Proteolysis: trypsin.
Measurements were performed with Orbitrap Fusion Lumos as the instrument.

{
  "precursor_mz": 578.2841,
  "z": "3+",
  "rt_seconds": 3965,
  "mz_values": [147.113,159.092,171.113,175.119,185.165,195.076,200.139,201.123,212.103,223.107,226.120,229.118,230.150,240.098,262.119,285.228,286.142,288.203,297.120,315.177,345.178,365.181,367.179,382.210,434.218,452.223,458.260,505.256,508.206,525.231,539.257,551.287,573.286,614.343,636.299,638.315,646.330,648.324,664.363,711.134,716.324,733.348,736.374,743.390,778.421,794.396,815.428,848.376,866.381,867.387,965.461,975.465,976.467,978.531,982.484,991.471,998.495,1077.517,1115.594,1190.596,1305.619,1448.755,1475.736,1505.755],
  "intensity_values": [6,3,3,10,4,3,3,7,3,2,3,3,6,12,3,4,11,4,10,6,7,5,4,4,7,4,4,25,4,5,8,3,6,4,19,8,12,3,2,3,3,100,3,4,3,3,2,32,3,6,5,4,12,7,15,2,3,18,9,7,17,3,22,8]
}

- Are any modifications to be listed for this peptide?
  Nope.

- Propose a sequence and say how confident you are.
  {"EQGLDITKDPMAMQR": 0.99}

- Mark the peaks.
  internal GL (171.11), y1 (175.12), internal LD-CO (201.12), internal LD (229.12), internal TK (230.15), b2-H2O (240.10), internal GLD (286.14), b3-H2O (297.12), internal TKD (345.18), y6²⁺ (367.18), y3 (434.22), internal DITK (458.26), y4 (505.26), b5-H2O (525.23), y9²⁺ (539.26), y5 (636.30), b6-H2O (638.32), y6-NH3 (716.32), y6 (733.35), y7 (848.38), y8 (976.47), b9-H2O (982.48), y9 (1077.52), y10 (1190.60), y11 (1305.62), y13 (1475.74)

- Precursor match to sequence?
  Calculated m/z: 578.2834; error: +1.2 ppm.